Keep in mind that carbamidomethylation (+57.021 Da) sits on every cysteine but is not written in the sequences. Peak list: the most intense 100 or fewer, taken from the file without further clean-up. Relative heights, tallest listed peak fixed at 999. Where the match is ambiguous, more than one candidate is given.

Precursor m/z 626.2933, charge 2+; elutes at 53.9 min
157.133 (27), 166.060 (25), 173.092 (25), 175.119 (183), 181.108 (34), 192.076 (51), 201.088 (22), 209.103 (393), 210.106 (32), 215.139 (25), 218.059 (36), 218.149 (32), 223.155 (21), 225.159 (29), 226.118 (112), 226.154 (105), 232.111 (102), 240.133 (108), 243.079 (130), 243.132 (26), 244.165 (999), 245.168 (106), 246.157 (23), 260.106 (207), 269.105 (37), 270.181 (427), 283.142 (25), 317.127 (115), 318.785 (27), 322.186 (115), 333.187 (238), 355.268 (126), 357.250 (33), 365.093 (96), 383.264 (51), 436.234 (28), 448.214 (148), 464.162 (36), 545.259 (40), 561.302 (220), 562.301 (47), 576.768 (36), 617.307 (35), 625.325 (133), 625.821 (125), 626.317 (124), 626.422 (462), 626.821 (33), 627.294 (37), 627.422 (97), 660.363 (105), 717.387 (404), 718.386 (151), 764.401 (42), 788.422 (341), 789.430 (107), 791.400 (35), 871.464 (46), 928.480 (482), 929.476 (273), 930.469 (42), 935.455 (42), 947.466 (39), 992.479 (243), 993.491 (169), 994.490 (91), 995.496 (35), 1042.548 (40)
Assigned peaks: 928.480 y10-64 | 270.181 internal GVL | 717.387 y7 | 788.422 y8 | 929.476 y10-64 13C | 992.479 y10 | 333.187 y3 | 561.302 y5 | 260.106 b2 | 175.119 y1 | 718.386 y7 13C | 448.214 y4 | 317.127 b3 | 789.430 y8 13C | 660.363 y6 | 232.111 a2 | 365.093 internal CGM(ox) | 562.301 y5 13C | 871.464 y9-64 | 935.455 y9 | 627.294 b7-64 | 464.162 b4 | 246.157 y2
Matches:
1) VCGM(ox)AGVLDSAR 99%
PTMs: oxidation on M4 | Monoisotopic mass: 1250.5747 Da | Bonds covered: 10 of 11 | Observed mass: 1250.572 Da | Order not shown by the fragments: V1-C2

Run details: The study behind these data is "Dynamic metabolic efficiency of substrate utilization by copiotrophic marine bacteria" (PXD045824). Species in the dataset: Alteromonas macleodii and Ruegeria pomeroyi DSS-3. Sample conditions: strain: DSS-3; material: cells; medium: acetate. Protein cleavage by trypsin. Acquisition was done on Orbitrap Fusion.